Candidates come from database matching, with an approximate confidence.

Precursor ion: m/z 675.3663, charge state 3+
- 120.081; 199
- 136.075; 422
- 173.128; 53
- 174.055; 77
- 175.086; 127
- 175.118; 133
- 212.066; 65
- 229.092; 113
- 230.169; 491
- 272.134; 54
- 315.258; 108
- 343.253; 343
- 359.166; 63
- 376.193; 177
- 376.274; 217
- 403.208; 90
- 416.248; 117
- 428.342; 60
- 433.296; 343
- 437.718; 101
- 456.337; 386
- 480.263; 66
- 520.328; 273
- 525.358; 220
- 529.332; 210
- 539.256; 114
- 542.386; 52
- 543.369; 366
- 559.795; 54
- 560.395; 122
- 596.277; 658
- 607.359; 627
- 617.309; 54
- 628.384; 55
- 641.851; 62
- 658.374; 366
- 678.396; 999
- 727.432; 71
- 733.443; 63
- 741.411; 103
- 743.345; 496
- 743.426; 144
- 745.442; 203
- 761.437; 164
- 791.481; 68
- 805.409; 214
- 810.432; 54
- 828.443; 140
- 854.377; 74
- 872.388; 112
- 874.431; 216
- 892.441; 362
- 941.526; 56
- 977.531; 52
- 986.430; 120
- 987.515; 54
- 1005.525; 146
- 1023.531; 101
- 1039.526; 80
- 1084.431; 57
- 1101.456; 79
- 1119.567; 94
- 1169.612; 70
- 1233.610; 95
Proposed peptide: (tmt)-WLEM(ox)SINNIASSGK(tmt)
Confidence: 99%
Next best: nothing close
Mods: a TMT 6/10/11-plex tag on the N-terminus, oxidation on M4 and a TMT 6/10/11-plex tag on K14
Elemental formula: C83[13C]8H148N20[15N]2O27S
Calculated monoisotopic mass: 2023.0814 Da
Mass error: -2.1 ppm
Share of listed intensity explained: 46%
Bond coverage: 13 of 13
Protein match: Glycogen phosphorylase (Glyp, Q9XTL9)
Fragment ions:
- y5, 678.396
- y4, 607.359
- tag ion, 230.169
- b3, 658.374
- b5, 892.441
- y2, 433.296
- y3, 520.328
- y1, 376.274
- b5-H2O, 874.431
- b4, 805.409
- b2, 529.332
- b6, 1005.525
- b5-CH4SO, 828.443
- b1, 416.248
- b4-CH4SO, 741.411
- b8, 1233.610
- b7, 1119.567
- b8-CH4SO, 1169.612
- y6, 791.481
- b6-CH4SO, 941.526
- b6-H2O, 987.515
- a6, 977.531

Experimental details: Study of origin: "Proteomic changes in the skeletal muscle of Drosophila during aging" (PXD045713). The biological source of the sample is Drosophila melanogaster. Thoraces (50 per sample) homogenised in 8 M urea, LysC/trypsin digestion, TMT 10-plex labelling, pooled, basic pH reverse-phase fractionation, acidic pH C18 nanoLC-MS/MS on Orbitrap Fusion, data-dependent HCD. Recorded for this sample: run type: fraction series; strain: w1118; material: thorax (skeletal muscle), male; mixed conditions: age 1 week and 8 weeks; fraction: 5. The digestion used trypsin. Precursors were fragmented using HCD; instrument: Orbitrap Fusion.